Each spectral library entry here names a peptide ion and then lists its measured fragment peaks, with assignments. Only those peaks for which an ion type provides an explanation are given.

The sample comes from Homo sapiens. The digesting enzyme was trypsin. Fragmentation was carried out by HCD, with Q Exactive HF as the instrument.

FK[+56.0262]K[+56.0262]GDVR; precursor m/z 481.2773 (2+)
<pre>
72.08[45] (imm(V))
120.08[782] (imm(F))
175.12[146] (y1)
257.16[35] (y2-NH3)
274.19[1000] (y2)
315.17[61] (b2-NH3)
332.20[212] (b2)
357.18[89] (internal K[+56.0262]GD)
389.21[24] (y3)
407.74[161] (y6^2)
446.24[241] (y4)
516.32[84] (b3)
541.30[66] (internal K[+56.0262]K[+56.0262]GD)
613.33[39] (y5-NH3)
630.36[839] (y5)
814.48[173] (y6)
</pre>
Reliability: 90%

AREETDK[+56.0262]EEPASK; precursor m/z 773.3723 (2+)
<pre>
129.10[292] (y1-H2O)
130.09[135] (y1-NH3)
147.11[226] (y1)
169.10[127] (internal PA)
211.12[89] (b2-NH3)
216.13[194] (y2-H2O)
234.15[572] (y2)
256.13[160] (internal PAS)
305.18[94] (y3)
384.22[98] (y4-H2O)
402.23[975] (y4)
486.23[87] (b4)
508.23[83] (b8^2)
513.27[124] (y5-H2O)
531.28[97] (y5)
587.27[51] (b5)
621.28[58] (b10^2)
702.31[464] (b6)
764.36[121] (precursor-H2O^2)
764.87[116] (precursor-NH3^2)
844.44[136] (y7)
886.43[154] (b7)
1015.47[421] (b8)
1116.52[344] (a9)
1144.51[1000] (b9)
1284.61[156] (a11)
1312.60[261] (b11)
1399.64[119] (b12)
</pre>
Reliability: 90%

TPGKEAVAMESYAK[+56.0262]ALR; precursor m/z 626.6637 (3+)
<pre>
136.08[351] (imm(Y))
171.11[121] (a2)
175.09[120] (internal AM-CO)
175.12[427] (y1)
199.11[73] (b2)
203.09[76] (internal AM)
261.09[85] (internal ME)
288.21[148] (y2)
359.24[338] (y3)
543.36[470] (y4)
582.33[108] (internal PGKEAV)
614.40[910] (y5)
683.37[186] (b7)
736.40[79] (b8-H2O)
754.41[446] (b8)
777.46[520] (y6)
864.49[1000] (y7)
885.45[165] (b9)
975.53[121] (y8-H2O)
993.54[512] (y8)
1014.50[100] (b10)
1083.52[77] (b11-H2O)
1101.53[76] (b11)
1124.58[163] (y9)
1195.61[93] (y10)
</pre>
Reliability: 90%